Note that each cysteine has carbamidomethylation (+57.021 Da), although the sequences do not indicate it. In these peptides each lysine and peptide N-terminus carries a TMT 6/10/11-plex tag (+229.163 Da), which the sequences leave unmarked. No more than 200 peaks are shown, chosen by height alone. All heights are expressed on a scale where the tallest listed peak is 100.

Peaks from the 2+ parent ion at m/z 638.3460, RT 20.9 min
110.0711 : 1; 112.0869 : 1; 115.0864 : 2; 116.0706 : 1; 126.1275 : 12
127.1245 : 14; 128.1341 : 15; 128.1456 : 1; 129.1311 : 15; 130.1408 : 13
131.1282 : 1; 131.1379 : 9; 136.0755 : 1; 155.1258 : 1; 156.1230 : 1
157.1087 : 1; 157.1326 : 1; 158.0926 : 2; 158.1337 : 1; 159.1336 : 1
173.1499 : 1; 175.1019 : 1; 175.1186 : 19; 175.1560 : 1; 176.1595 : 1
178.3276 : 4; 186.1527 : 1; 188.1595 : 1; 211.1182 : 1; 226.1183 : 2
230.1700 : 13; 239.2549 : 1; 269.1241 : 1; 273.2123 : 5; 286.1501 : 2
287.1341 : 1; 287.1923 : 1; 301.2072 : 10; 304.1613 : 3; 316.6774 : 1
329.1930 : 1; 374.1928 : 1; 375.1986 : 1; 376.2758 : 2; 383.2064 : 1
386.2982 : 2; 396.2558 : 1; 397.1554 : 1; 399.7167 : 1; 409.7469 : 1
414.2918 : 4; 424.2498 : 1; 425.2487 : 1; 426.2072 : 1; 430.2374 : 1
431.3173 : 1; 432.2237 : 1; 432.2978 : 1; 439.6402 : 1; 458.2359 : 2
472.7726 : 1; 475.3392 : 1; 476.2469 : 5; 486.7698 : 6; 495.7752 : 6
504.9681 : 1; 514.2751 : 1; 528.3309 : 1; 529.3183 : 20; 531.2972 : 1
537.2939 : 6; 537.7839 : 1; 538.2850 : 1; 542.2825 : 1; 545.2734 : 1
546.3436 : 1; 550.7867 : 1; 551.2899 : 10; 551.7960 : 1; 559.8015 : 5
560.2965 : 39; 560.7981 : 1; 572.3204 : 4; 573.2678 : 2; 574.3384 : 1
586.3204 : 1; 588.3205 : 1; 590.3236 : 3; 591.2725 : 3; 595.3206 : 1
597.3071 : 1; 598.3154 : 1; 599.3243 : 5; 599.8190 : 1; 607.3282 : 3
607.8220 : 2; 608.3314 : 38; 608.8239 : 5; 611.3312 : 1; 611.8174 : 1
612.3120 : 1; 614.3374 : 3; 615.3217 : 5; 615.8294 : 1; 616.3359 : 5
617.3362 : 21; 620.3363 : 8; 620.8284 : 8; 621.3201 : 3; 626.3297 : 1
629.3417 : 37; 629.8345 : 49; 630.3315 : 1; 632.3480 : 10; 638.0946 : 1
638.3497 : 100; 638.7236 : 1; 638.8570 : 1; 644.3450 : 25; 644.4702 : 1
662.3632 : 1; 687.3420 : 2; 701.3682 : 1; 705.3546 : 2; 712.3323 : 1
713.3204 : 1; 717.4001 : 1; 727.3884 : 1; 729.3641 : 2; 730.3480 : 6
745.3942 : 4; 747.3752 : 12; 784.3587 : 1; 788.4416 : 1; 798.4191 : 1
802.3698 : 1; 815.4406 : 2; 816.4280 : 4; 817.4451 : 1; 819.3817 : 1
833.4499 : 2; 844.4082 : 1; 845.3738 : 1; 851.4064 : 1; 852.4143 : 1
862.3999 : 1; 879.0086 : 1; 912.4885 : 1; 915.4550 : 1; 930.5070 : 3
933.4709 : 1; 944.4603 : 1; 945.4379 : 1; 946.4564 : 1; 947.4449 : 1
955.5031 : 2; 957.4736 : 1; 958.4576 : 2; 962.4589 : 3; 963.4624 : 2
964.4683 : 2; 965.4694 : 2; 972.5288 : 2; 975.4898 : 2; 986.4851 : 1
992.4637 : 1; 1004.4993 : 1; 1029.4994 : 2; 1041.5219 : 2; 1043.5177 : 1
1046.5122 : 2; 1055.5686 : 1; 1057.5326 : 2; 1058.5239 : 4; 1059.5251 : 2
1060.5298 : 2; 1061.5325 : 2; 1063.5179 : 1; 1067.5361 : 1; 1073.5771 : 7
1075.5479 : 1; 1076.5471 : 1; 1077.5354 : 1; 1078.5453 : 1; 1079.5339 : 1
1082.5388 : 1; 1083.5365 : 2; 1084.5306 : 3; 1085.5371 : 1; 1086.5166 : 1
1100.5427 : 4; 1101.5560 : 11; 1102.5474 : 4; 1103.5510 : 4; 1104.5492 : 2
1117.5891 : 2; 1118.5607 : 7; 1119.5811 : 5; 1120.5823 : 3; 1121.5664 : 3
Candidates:
#1 ALDDTARER (confidence 99%)
Chemical formula: C49[13C]4H91N16[15N]O19; Monoisotopic mass: 1274.6782 Da; Precursor mass error: -0.6 ppm; Explained intensity: 57%; Cleavages seen: 8 of 8; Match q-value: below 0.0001; Taxon: Homo sapiens; Observed mass: 1274.677 Da; Residues whose order the peaks leave open: none
Peak assignments: y(1)+ = 175.1186, y(2)+ = 304.1613, y(4)+ = 531.2972, y(5)+ = 632.3480, y(5)++ = 316.6774, y(6)+ = 747.3752, y(6)++ = 374.1928, y(7)+ = 862.3999, y(8)+ = 975.4898, b(1)+ = 301.2072, b(2)+ = 414.2918, b(3)+ = 529.3183, b(4)+ = 644.3450, b(5)+ = 745.3942, b(6)+ = 816.4280, b(7)+ = 972.5288, b(7)++ = 486.7698, b(8)++ = 551.2899, y(1)-H2O+ = 157.1087, y(1)-NH3+ = 158.0926, y(2)-H2O+ = 286.1501, y(2)-NH3+ = 287.1341, y(4)-NH3+ = 514.2751, y(5)-H2O+ = 614.3374, y(5)-NH3+ = 615.3217, y(6)-H2O+ = 729.3641, y(6)-NH3+ = 730.3480, y(7)-NH3+ = 845.3738, y(8)-H2O+ = 957.4736, y(8)-NH3+ = 958.4576, b(4)-H2O+ = 626.3297, b(5)-H2O+ = 727.3884, b(6)-H2O+ = 798.4191, b(7)-NH3+ = 955.5031, b(8)-H2O++ = 542.2825, a(1)+ = 273.2123, a(2)+ = 386.2982, a(5)+ = 717.4001, precursor-H2O++ = 629.3417, precursor-NH3++ = 629.8345, precursor++ = 638.3497, internal TAR = 329.1930, internal TARE = 458.2359, imm R-NH3 = 112.0869, cleaved tag = 230.1700, reporter = 126.1275, reporter = 127.1245, reporter = 128.1341, reporter = 129.1311, reporter = 130.1408, reporter = 131.1379, b(8)++ isotope = 551.7960, precursor-NH3++ isotope = 630.3315, precursor++ isotope = 638.8570

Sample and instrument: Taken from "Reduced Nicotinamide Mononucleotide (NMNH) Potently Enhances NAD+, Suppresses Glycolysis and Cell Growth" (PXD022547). The biological source of the sample is Homo sapiens. Conditions of this sample: material: cultured cells. The proteins had been digested by trypsin. Note that the data were acquired on Orbitrap Fusion Lumos with HCD fragmentation.